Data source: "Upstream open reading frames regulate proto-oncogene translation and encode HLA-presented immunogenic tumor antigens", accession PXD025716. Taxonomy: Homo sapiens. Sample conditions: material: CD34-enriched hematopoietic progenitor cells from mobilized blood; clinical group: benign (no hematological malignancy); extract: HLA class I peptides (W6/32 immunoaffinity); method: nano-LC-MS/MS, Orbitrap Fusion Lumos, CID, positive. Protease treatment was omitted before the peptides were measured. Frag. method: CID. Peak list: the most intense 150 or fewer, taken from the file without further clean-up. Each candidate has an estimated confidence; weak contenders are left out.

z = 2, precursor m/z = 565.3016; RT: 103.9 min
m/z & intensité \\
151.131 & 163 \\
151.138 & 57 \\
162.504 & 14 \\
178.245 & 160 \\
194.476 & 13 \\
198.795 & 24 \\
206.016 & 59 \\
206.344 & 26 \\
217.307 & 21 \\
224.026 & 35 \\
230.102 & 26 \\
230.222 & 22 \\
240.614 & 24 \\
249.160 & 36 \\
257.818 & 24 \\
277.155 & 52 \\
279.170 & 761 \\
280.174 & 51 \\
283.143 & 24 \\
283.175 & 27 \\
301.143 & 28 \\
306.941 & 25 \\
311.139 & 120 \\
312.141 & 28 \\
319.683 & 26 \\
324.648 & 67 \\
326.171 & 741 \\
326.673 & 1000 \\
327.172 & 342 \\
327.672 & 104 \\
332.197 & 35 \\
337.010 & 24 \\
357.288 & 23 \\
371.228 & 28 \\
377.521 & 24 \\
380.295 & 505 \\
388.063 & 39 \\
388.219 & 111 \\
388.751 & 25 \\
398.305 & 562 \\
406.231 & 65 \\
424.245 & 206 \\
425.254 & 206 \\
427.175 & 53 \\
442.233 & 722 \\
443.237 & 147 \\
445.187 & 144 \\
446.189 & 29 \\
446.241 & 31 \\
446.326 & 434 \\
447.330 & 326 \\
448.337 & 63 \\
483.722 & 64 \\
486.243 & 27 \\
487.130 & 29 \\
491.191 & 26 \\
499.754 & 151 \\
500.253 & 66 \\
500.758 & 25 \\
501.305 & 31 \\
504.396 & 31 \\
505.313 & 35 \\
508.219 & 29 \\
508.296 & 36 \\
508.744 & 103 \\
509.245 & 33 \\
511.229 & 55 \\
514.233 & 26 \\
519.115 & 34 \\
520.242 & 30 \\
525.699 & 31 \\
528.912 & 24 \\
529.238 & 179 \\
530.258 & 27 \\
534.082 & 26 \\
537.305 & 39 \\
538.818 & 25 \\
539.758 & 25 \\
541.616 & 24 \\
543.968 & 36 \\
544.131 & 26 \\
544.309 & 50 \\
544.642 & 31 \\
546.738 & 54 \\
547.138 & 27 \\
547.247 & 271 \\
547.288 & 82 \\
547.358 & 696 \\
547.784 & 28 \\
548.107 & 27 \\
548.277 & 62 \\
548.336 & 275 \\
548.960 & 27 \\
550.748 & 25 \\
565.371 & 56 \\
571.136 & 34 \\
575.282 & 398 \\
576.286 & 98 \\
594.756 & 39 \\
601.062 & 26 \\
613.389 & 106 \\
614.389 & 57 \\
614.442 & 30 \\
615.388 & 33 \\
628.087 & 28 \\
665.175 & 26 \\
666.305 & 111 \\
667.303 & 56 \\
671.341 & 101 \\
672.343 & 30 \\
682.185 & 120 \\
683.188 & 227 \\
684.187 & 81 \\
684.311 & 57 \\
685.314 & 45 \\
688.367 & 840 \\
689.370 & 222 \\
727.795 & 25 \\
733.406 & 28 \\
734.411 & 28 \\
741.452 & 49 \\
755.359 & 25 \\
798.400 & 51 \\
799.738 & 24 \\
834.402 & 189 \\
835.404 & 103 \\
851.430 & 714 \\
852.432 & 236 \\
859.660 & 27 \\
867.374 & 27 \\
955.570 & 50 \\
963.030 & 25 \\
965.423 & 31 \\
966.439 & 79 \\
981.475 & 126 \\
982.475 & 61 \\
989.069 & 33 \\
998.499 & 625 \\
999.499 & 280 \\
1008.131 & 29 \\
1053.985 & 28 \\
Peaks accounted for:
mz,ion
279.17,y2+
442.23,y3+
798.40,y6+
332.20,b3+
446.24,b4+
575.28,b5+
688.37,b6+
851.43,b7+
998.50,b8+
537.31,y4-H2O+
671.34,b6-NH3+
834.40,b7-NH3+
981.48,b8-NH3+
547.29,a5+
520.24,internal NELY
280.17,y2+ isotope
443.24,y3+ isotope
576.29,b5+ isotope
672.34,b6-NH3+ isotope
689.37,b6+ isotope
835.40,b7-NH3+ isotope
852.43,b7+ isotope
982.48,b8-NH3+ isotope
999.50,b8+ isotope
Sequence: ALFNELYFL
Match probability: 99%
Modified residues: none
Molecular formula: C57H80N10O14
Calculated mass: 1128.5855 Da
Intensity explained: 36%
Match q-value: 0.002
Protein match: Non-lysosomal glucosylceramidase (GBA2, Q9HCG7)
Protein's organism: Homo sapiens
Measured neutral mass: 1128.589 Da
Order not shown by the fragments: A1-F3